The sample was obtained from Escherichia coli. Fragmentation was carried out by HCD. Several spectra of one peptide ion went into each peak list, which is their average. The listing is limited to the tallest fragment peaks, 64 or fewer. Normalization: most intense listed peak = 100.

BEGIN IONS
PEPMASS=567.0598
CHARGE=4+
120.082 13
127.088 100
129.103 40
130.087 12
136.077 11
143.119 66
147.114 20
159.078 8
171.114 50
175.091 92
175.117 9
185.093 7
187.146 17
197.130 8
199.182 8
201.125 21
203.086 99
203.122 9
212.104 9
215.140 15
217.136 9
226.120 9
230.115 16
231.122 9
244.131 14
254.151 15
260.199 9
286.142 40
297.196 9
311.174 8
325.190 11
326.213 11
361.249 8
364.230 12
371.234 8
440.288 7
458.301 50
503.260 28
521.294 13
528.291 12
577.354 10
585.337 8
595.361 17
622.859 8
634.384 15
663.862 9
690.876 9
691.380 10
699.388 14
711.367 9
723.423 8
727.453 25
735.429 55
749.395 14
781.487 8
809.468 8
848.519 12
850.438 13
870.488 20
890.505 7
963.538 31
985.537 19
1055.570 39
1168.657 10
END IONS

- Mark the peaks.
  {"y1 +K": 147.114, "y2 +L": 260.199, "y3 +T": 361.249, "y4 +P": 458.301, "y5 +H": 595.361, "y6 +Q": 723.423, "y7 +F": 870.488, "y9 +AN": 1055.570, "y9^2+": 528.291, "y10 +L": 1168.657, "y12^2+ +GT": 663.862, "y13^2+ +A": 699.388, "y1-H2O": 129.103, "y1-NH3": 130.087, "y4-H2O": 440.288, "y5-H2O": 577.354, "y13-NH3^2+": 690.876, "b6-NH3^2+": 311.174, "AGT-H2O internal": 212.104, "AGT internal": 230.115, "imm F": 120.082, "y13-NH3^2+ isotope": 691.380}

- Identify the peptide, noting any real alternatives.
  PEALRAMVAGTLANFQHPTLK
P(correct): 0.98

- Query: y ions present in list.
  y1, y2, y3, y4, y5, y6, y7, y9, y10, y12 and y13.